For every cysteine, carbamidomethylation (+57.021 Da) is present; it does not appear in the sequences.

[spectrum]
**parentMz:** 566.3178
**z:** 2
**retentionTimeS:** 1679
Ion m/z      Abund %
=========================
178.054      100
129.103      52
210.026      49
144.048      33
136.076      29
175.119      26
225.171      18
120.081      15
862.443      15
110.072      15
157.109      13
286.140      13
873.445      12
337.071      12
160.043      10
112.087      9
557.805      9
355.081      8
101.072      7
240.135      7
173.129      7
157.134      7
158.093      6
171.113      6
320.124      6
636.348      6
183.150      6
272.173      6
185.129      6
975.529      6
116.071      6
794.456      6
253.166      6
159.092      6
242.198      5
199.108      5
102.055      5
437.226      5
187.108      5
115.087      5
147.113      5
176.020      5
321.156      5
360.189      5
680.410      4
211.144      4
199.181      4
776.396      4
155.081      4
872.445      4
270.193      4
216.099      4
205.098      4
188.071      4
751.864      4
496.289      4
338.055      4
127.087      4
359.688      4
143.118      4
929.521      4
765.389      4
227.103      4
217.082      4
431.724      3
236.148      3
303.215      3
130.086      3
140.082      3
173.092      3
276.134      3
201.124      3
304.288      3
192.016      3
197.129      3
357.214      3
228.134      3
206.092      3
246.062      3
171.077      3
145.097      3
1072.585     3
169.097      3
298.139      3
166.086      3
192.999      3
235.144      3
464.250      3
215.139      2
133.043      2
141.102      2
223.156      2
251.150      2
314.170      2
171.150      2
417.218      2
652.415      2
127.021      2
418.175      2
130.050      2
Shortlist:
1. RLPEALNYR (confidence 0.99)
PTMs: none; Calculated mass: 1130.6196 Da; Precursor mass error: +1.2 ppm; Share of listed intensity explained: 23%; Bonds covered: 7 of 8; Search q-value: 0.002; Termini: one end was not made by the enzyme; Residues the ladder does not order: A5-L6
Annotated peaks:
102.055,E immonium
112.087,R-NH3 immonium
136.076,Y immonium
157.109,y1-H2O
158.093,y1-NH3
175.119,y1
240.135,b4-NH3++
242.198,a2
253.166,b2-NH3
270.193,b2
321.156,y2-NH3
431.724,y7++
496.289,b4
557.805,parent-NH3++
636.348,y5
652.415,a6
680.410,b6
765.389,y6
794.456,b7
862.443,y7
975.529,y8

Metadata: The sample was sourced from Macrostomum lignano. Sample conditions: strain: DV1. Digestion was done with trypsin. Setup: Q Exactive, HCD.